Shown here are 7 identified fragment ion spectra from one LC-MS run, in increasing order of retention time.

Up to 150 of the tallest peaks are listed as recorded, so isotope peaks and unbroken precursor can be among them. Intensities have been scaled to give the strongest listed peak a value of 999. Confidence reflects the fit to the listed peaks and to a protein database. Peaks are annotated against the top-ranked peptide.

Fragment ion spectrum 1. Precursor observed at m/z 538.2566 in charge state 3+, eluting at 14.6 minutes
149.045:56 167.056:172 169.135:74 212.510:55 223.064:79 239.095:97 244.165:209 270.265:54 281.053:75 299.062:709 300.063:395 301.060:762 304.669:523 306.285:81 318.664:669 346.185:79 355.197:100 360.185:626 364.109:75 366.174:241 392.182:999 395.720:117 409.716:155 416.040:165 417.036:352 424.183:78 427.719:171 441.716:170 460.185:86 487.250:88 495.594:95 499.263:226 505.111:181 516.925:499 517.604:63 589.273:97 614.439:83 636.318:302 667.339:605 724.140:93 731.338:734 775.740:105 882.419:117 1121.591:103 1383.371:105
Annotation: 392.182 -> b(7)(2+) | 731.338 -> y(6) | 318.664 -> b(6)(2+) | 667.339 -> y(6)-CH4SO | 516.925 -> prec-CH4SO(3+) | 636.318 -> b(6) | 366.174 -> y(6)(2+) | 499.263 -> b(5) | 244.165 -> y(2) | 441.716 -> b(8)(2+) | 882.419 -> b(8) | 355.197 -> y(3)-NH3 | 487.250 -> y(4)
Suggested sequence: VRDAGHM[Oxidation]VPM[Oxidation]DQPK - 0.90
Mods: oxidation on M7 and oxidation on M10; Calculated mass: 1611.7497 Da; Matched intensity: 45%; Order not shown by the fragments: V1-G5, P9-M10, D11-Q12, P13-K14

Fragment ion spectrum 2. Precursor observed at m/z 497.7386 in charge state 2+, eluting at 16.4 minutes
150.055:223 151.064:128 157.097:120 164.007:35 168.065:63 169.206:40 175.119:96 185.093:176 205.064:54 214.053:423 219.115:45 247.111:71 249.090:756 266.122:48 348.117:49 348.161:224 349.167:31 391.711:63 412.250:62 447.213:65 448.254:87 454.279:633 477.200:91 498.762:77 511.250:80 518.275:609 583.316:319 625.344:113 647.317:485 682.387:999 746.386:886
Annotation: 682.387 -> y(6)-CH4SO | 746.386 -> y(6) | 249.090 -> b(2) | 454.279 -> y(4)-CH4SO | 518.275 -> y(4) | 647.317 -> y(5) | 583.316 -> y(5)-CH4SO | 348.161 -> b(3) | 185.093 -> b(2)-CH4SO | 175.119 -> y(1) | 477.200 -> b(4) | 247.111 -> internal M[Oxidation]V | 447.213 -> y(7)(2+) | 219.115 -> internal M[Oxidation]V-CO | 349.167 -> b(3) isotope
Suggested sequence: TM[Oxidation]VEPVM[Oxidation]R - 0.99
Mods: oxidation on M2 and oxidation on M7; Calculated mass: 993.4623 Da; Matched intensity: 77%; Order not shown by the fragments: P5-M7

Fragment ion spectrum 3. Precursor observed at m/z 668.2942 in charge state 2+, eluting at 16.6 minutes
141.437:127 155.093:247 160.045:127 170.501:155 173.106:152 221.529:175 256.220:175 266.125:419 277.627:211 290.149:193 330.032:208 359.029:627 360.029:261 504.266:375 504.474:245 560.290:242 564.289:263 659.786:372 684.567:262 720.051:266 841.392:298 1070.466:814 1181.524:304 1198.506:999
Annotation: 1070.466 -> y(9) | 266.125 -> b(2) | 659.786 -> prec-NH3(2+) | 841.392 -> y(7) | 564.289 -> y(5)
Suggested sequence: HQDNNYGGFQR - 0.90
Mods: none; Calculated mass: 1334.5752 Da; Matched intensity: 29%; Order not shown by the fragments: H1-Q2, D3-N4, N5-Y6, G7-R11

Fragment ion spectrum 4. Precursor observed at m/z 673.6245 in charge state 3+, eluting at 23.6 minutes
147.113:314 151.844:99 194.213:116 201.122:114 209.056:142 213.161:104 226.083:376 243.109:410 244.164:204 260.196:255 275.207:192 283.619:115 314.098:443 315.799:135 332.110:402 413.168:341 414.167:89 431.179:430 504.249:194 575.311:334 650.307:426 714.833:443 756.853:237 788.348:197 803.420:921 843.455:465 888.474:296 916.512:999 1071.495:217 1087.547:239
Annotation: 714.833 -> y(12)(2+) | 431.179 -> internal LDDS | 650.307 -> y(11)(2+) | 243.109 -> b(2) | 226.083 -> b(2)-NH3 | 147.113 -> y(1) | 260.196 -> y(2) | 1071.495 -> y(9) | 788.348 -> y(13)(2+)
Suggested sequence: NQNSM[Oxidation]ELDDSHDEEVLK - 0.90
Mods: oxidation on M5; Calculated mass: 2017.8535 Da; Matched intensity: 33%; Order not shown by the fragments: N1-Q2, N3-S4, L7-D8, D9-V15

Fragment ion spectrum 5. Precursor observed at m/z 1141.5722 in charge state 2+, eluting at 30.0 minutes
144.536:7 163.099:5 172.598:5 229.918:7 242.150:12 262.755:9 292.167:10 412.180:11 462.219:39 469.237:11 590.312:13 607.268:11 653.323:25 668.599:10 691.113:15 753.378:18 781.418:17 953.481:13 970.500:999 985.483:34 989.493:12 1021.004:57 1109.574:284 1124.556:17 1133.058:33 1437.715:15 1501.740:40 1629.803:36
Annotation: 1109.574 -> prec-CH4SO(2+) | 1021.004 -> y(18)(2+) | 1501.740 -> y(12) | 462.219 -> y(4) | 1629.803 -> y(13) | 985.483 -> y(17)(2+) | 1133.058 -> prec-NH3(2+) | 653.323 -> b(7) | 753.378 -> y(6) | 781.418 -> b(8) | 590.312 -> y(5) | 953.481 -> y(17)-CH4SO(2+) | 242.150 -> b(2)
Suggested sequence: IQAGPADKPM[Oxidation]IYVEYKGEEK - 0.90
Mods: oxidation on M10; Calculated mass: 2281.1300 Da; Matched intensity: 35%; Order not shown by the fragments: I1-Q2, G4-D7, P9-E14, G17-K20

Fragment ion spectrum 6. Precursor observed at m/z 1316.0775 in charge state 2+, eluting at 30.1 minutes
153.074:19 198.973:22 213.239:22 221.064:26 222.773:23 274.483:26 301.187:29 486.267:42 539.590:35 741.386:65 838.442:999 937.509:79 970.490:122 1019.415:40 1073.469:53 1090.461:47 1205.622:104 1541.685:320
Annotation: 838.442 -> y(10) | 1541.685 -> y(17) | 937.509 -> y(11) | 741.386 -> y(9) | 1090.461 -> b(12) | 486.267 -> y(6) | 1019.415 -> b(11) | 301.187 -> y(3)
Suggested sequence: MYQGGEAGGPAAGGMDEDVPPSAGGAGPK - 0.90
Mods: none; Calculated mass: 2630.1377 Da; Matched intensity: 78%; Order not shown by the fragments: M1-A11, G13-D18, P21-A23, G24-A26, G27-K29

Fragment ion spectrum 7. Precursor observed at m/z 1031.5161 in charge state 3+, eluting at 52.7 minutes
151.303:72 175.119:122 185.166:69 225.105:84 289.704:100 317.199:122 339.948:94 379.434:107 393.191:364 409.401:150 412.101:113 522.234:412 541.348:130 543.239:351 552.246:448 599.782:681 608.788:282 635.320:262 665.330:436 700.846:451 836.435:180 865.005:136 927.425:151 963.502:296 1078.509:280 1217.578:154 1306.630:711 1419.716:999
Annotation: 1419.716 -> y(12) | 1306.630 -> y(11) | 599.782 -> b(11)-H2O(2+) | 700.846 -> b(13)(2+) | 552.246 -> b(10)(2+) | 665.330 -> b(12)(2+) | 522.234 -> y(4) | 393.191 -> y(3) | 543.239 -> b(10)-H2O(2+) | 963.502 -> y(8) | 608.788 -> b(11)(2+) | 1078.509 -> y(9) | 635.320 -> y(5) | 175.119 -> y(1)
Suggested sequence: SHGM[Oxidation]APLYETLIASSVLDLDQSLLESMR - 0.90
Mods: oxidation on M4; Calculated mass: 3091.5206 Da; Matched intensity: 79%; Order not shown by the fragments: S1-T10, S14-V16, D18-L19, Q21-L23, S26-M27

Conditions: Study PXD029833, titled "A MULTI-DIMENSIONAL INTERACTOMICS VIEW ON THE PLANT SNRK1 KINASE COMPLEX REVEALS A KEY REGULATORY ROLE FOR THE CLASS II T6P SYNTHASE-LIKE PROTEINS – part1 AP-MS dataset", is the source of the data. The sample material stems from Arabidopsis thaliana. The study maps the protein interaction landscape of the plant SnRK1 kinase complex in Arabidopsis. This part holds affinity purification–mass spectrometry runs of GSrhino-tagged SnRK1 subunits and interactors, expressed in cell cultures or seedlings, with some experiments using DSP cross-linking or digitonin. Digested with trypsin.